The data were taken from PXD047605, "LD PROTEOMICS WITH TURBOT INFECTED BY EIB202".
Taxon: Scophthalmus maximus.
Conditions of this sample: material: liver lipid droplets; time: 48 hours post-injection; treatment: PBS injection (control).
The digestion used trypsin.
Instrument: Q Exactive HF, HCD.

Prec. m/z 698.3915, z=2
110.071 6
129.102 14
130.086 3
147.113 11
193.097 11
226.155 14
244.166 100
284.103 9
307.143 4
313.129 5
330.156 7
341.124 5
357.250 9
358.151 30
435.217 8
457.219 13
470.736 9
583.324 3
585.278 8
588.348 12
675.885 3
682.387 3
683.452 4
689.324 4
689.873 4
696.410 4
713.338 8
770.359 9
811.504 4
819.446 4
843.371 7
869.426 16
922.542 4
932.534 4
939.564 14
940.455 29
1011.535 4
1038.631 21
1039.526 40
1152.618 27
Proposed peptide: [+57.0215]-YHVQQGVAVIPK
Match probability: 75%
Next best: YH[+57.0215]VQQGVAVIPK [5%]
These differ only in where the modification sits.
Precursor neutral mass: 1394.768 Da
Peak identities under the best match: 147.113 -> y1, 244.166 -> y2, 357.250 -> y3, 683.452 -> y7, 811.504 -> y8, 939.564 -> y9, 1038.631 -> y10, 588.348 -> y11^2+, 358.151 -> b2, 457.219 -> b3, 585.278 -> b4, 713.338 -> b5, 770.359 -> b6, 869.426 -> b7, 435.217 -> b7^2+, 940.455 -> b8, 470.736 -> b8^2+, 1039.526 -> b9, 1152.618 -> b10, 129.102 -> y1-18, 130.086 -> y1-17, 226.155 -> y2-18, 922.542 -> y9-17, 193.097 -> a1, 330.156 -> a2, 1011.535 -> a9, 689.873 -> precursor-17^2+, 110.071 -> Imm-H